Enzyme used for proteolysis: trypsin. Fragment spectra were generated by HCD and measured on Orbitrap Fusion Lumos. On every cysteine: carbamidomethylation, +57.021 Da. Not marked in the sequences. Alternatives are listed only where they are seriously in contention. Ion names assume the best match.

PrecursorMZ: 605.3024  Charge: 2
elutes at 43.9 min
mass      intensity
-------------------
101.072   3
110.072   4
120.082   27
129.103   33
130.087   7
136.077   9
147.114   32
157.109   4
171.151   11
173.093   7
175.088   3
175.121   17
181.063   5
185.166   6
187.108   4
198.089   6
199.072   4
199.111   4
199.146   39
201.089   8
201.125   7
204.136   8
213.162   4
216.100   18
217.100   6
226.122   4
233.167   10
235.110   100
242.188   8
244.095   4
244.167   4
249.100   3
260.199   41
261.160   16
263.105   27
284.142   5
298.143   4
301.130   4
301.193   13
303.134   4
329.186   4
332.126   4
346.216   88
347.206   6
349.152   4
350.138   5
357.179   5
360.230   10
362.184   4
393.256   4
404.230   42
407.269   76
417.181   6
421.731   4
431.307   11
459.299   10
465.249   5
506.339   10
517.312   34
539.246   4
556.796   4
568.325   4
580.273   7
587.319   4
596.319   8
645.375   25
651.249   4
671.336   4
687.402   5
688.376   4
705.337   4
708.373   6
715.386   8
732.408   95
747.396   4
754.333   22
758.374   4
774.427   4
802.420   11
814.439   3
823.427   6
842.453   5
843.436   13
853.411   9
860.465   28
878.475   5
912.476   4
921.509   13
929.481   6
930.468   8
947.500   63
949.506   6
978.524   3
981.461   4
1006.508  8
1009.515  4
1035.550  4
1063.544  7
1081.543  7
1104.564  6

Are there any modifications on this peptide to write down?
No.

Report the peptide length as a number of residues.
The peptide is 11 residues long.

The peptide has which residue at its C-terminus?
Arginine, R.

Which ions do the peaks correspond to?
imm Q at 101.072; imm F at 120.082; y1-H2O at 157.109; int TA at 173.093; y1 at 175.121; int SQ-H2O at 198.089; int SQ at 216.100; a2 at 235.110; b2 at 263.105; int SQS at 303.134; int SQL at 329.186; b3-H2O at 332.126; y3 at 347.206; b3 at 350.138; y4 at 404.230; y8-H2O++ at 421.731; y9-H2O++ at 465.249; y5 at 517.312; y6 at 645.375; y7-NH3 at 715.386; y7 at 732.408; y8-H2O at 842.453; y8-NH3 at 843.436; y8 at 860.465; y9-H2O at 929.481; y9-NH3 at 930.468; y9 at 947.500

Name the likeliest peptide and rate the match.
DFSQSQLGTAR
Match confidence: 99%
Next best: none in contention

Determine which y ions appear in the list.
y1, y3, y4, y5, y6, y7, y8 and y9.